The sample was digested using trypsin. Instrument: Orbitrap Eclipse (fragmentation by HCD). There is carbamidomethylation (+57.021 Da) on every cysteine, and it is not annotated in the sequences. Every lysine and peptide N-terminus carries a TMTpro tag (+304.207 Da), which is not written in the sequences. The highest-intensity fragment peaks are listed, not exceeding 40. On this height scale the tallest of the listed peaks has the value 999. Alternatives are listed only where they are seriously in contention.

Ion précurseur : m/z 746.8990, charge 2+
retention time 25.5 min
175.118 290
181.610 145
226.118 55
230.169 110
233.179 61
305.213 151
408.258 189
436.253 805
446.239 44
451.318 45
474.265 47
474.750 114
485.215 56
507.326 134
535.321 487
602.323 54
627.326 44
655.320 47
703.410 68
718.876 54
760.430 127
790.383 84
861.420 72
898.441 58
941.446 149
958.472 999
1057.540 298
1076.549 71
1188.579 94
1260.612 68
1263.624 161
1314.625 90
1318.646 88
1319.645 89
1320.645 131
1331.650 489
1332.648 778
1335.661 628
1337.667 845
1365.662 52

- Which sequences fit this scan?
  MVPAGMGAGLER [99%]

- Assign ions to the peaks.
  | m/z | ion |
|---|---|
| 175.118 | y1+ |
| 226.118 | internal PAG |
| 305.213 | tag ion |
| 408.258 | a1+ |
| 436.253 | b1+ |
| 474.265 | y4+ |
| 485.215 | internal PAGMGA |
| 507.326 | a2+ |
| 535.321 | b2+ |
| 602.323 | y6+ |
| 703.410 | b4+ |
| 760.430 | b5+ |
| 790.383 | y8+ |
| 861.420 | y9+ |
| 941.446 | y10-NH3+ |
| 958.472 | y10+ |
| 1057.540 | y11+ |
| 1076.549 | b9+ |

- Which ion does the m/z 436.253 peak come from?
  m/z 436.253 is labelled b1+, which refers to the first residue (M), charge 1+.

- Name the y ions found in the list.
  y1, y4, y6, y8, y9, y10 and y11.

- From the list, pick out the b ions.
  b1, b2, b4, b5 and b9.